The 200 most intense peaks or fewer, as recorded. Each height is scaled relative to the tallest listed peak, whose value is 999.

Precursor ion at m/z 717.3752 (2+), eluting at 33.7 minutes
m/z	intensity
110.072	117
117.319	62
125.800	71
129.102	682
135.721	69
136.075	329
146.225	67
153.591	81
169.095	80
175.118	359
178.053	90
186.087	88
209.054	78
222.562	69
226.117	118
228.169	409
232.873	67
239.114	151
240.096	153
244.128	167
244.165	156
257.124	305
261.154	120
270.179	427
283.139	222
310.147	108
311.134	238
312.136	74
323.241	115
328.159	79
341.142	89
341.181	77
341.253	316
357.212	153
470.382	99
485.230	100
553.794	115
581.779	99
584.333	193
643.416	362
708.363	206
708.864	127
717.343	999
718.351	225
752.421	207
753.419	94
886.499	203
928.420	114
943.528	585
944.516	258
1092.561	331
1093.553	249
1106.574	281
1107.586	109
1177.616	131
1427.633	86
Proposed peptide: QGAAYGGADIGLGKR (confidence 0.99)
Bond coverage: 7 of 14
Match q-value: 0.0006
Protein: Arginine--tRNA ligase (argS, A0A0K2GGE3)
Location: 115-129
Neutral mass: 1432.736 Da
Residues the ladder does not order: Q1-G2, G7-D9, I10-K14
Peak identities:
imm. Y	136.075
y1	175.118
b2	186.087
b3-H2O	239.114
b3-NH3	240.096
b3	257.124
b4-H2O	310.147
b4-NH3	311.134
b4-NH3 M+1	312.136
b4	328.159
y11(2+)	553.794
y6	643.416
parent-H2O(2+)	708.363
parent-H2O(2+) M+1	708.864
y9	886.499
y10	943.528
y11	1106.574
y11 M+1	1107.586
y12	1177.616

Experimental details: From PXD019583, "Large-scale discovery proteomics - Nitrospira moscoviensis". The sample under study is from Nitrospira moscoviensis. Sample details: run type: fraction series; strain: M-1; genome: NZ_CP011801.1; material: cells; medium: NOB mineral salts medium with nitrite; setting: membrane bioreactor, steady state; extract: soluble protein fraction, high pH reversed-phase fractionated; fraction: high pH fraction 3. The protein sample was treated with trypsin for digestion. Run on Q Exactive.